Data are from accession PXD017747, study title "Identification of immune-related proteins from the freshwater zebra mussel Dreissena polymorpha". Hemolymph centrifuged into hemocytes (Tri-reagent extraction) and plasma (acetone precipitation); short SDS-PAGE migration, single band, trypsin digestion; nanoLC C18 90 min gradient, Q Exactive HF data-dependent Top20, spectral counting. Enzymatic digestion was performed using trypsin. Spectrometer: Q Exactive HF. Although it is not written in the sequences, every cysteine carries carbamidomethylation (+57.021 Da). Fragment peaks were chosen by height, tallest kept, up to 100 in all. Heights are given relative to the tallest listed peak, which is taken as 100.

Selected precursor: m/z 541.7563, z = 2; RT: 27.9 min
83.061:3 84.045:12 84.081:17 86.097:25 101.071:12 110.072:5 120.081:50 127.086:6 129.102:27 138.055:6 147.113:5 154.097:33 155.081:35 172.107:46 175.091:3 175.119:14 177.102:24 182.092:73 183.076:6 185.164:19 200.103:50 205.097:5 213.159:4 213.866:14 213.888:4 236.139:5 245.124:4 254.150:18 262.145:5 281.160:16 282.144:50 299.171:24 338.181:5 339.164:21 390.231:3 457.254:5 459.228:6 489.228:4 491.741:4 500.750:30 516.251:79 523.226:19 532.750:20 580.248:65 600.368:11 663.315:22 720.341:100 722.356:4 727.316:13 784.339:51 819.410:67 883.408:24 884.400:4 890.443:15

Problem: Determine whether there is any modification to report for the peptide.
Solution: Yes. Mods: oxidation on M9.

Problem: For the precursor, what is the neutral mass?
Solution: In daltons, 1081.498, from (m/z − 1.00728) × 2.

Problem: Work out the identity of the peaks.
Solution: 175.119 -> y1 +R; 523.226 -> y5; 580.248 -> y6 +G; 727.316 -> y7 +F; 784.339 -> y8 +G; 883.408 -> y9 +V; 200.103 -> b2 +QA; 299.171 -> b3 +V; 245.124 -> y2-NH3; 459.228 -> y5-CH4SO; 516.251 -> y6-CH4SO; 663.315 -> y7-CH4SO; 720.341 -> y8-CH4SO; 819.410 -> y9-CH4SO; 890.443 -> y10-CH4SO; 182.092 -> b2-H2O; 183.076 -> b2-NH3; 281.160 -> b3-H2O; 282.144 -> b3-NH3; 338.181 -> b4-H2O; 339.164 -> b4-NH3; 101.071 -> a1; 172.107 -> a2; 532.750 -> prec-H2O^2+; 177.102 -> int. GF-CO; 205.097 -> int. GF; 84.045 -> Q-NH3 immonium; 120.081 -> F immonium

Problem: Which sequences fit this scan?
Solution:
#1 QAVGFGGGM(ox)SR - secure